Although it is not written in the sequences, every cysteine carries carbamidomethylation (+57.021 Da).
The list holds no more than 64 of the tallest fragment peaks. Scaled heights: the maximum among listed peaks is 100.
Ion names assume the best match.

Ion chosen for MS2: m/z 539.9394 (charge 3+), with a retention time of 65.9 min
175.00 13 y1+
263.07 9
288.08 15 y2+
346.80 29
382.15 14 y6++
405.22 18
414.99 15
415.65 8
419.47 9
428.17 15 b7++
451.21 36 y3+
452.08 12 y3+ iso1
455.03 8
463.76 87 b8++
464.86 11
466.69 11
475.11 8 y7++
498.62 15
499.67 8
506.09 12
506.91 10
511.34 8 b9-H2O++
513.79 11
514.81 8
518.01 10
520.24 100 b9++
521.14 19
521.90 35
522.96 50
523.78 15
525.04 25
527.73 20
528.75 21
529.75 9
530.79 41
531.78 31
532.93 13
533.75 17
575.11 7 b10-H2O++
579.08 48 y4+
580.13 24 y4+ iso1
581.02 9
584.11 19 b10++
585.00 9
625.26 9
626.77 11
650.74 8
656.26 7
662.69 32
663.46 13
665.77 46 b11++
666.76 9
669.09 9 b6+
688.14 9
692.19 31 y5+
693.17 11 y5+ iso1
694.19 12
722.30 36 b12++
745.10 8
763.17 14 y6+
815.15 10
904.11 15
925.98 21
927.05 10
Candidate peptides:
1. HTDVTDWALQYIR	very strong
Theoretical neutral mass: 1616.7947 Da
Intensity explained: 45%
Bond coverage: 7 of 12
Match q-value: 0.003
Observed mass: 1616.796 Da
Stretches of unproven order: H1-D6

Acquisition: The digesting enzyme was trypsin. Precursor fragmentation: CID. Fragment m/z values are accurate only to about 0.5.